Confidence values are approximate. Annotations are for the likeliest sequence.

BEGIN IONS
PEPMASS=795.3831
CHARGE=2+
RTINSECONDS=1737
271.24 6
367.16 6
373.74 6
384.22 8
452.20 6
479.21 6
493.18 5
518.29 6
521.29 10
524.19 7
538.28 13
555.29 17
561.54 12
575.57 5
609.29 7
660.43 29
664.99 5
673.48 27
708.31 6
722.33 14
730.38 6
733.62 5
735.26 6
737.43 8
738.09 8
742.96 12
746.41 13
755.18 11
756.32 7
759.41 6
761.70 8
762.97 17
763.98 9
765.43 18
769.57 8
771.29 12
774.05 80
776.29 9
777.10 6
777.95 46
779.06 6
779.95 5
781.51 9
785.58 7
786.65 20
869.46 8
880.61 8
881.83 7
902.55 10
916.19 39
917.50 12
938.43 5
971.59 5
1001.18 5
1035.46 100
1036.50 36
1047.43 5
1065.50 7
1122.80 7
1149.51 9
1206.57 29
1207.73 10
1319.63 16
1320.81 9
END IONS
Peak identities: 271.24 [b2]; 367.16 [b3-NH3]; 384.22 [b3]; 479.21 [y4]; 518.29 [y9^2]; 538.28 [b5-NH3]; 555.29 [b5]; 660.43 [y12^2]; 722.33 [b7-NH3 or b13^2]; 737.43 [y6]; 786.65 [precursor-H2O^2]; 938.43 [y8]; 1035.46 [y9]; 1036.50 [y9 13C]; 1149.51 [y10]; 1206.57 [y11]; 1207.73 [y11 13C]; 1319.63 [y12]; 1320.81 [y12 13C]
Call: (carb)-KVLGNPSNEEM(ox)NAK
ID confidence: 55%
Other candidates: K(carb)VLGNPSNEEM(ox)NAK (prob. 30%)
The doubt is over which residue is modified.
Taxon: Mus musculus
Neutral mass: 1588.752 Da

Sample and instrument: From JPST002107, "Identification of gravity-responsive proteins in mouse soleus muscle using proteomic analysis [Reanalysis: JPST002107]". organism=Mus musculus. Sample conditions: strain: C57BL/6J; material: soleus muscle; treatment: hypergravity. Digestion of the proteins employed trypsin. MS used: LTQ Orbitrap Elite. The fragment scans are low resolution (about ±0.5 m/z).